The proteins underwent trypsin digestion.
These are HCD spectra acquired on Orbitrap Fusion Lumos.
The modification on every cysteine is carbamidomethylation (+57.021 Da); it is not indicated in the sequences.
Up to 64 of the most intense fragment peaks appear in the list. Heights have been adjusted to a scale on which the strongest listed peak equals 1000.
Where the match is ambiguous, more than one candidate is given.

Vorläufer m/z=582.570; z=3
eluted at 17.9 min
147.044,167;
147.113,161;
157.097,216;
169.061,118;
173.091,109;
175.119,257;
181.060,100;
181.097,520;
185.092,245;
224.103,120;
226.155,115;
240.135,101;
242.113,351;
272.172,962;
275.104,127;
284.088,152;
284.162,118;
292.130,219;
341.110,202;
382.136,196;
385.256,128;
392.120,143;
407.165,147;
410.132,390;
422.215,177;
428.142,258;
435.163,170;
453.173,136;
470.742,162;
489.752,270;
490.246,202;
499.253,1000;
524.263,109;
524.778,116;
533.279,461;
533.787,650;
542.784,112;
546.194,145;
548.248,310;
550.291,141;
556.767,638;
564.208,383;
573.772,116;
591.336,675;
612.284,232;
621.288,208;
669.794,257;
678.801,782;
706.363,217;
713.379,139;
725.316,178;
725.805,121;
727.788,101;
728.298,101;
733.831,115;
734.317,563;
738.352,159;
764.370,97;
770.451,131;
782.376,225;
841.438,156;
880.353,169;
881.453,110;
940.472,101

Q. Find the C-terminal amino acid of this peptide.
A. Arginine, written R.

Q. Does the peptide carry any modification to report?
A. The answer is yes: phosphorylation on S11.

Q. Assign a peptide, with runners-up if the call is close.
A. YQDEDGPHDHS(ph)LPR (0.99)

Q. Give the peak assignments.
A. y1 (175.119) | y2 (272.172) | y3 (385.256) | y12^2 (727.788) | b2 (292.130) | y5-H3PO4 (591.336) | y6-H3PO4 (706.363) | y7-H3PO4^2 (422.215) | y8-H3PO4 (940.472) | y8-H3PO4^2 (470.742) | y9-H3PO4^2 (499.253) | y10-H3PO4^2 (556.767) | y11-H3PO4^2 (621.288) | y12-H3PO4^2 (678.801) | b2-NH3 (275.104) | internal DGPH (407.165)

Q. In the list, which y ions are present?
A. y1, y2, y3 and y12.

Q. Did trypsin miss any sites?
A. None present.

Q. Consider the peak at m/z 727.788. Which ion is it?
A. m/z 727.788 is y12^2: the last 12 residues (DEDGPHDHSLPR), charge 2+.

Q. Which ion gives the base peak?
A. Peak at m/z 499.253, assigned y9-H3PO4^2: the last 9 residues (GPHDHSLPR), charge 2+ after loss of phosphoric acid.